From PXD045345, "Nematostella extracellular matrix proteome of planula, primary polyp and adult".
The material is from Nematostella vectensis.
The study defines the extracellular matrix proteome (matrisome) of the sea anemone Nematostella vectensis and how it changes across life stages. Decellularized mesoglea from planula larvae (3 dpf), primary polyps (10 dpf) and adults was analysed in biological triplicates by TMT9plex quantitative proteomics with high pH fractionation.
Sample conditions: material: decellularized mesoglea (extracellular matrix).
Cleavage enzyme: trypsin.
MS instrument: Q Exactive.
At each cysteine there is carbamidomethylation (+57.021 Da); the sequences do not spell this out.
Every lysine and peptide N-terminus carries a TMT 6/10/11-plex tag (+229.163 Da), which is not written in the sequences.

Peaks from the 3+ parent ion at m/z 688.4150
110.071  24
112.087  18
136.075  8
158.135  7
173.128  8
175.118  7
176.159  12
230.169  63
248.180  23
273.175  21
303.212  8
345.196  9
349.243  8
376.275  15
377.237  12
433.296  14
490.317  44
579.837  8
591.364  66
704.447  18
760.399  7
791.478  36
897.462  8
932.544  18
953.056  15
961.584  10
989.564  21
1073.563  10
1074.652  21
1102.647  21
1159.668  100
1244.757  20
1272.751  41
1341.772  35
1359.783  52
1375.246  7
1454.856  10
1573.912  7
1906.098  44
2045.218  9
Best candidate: DKTEGLGISITGGK
ID confidence: 99%
PTMs: only the fixed ones
Calculated mass: 2062.2243 Da
Mass error: -0.5 ppm
Matched intensity: 70%
Bonds covered: 11 of 13
Source protein: Golgi-associated PDZ and coiled-coil motif-containing protein (NEMVEDRAFT_v1g88882, A7RPA4)
Protein positions: 280-293
Protein's organism: Nematostella vectensis
Observed mass: 2062.223 Da
Annotation: tag ion (230.169) | b1 (345.196) | y1 (376.275) | y2 (433.296) | y3 (490.317) | y4 (591.364) | y5 (704.447) | y6 (791.478) | b4 (932.544) | y8 (961.584) | b5 (989.564) | a6 (1074.652) | b6 (1102.647) | b7 (1159.668) | a8 (1244.757) | b8 (1272.751) | b9-H2O (1341.772) | b9 (1359.783) | b10-H2O (1454.856) | b11 (1573.912)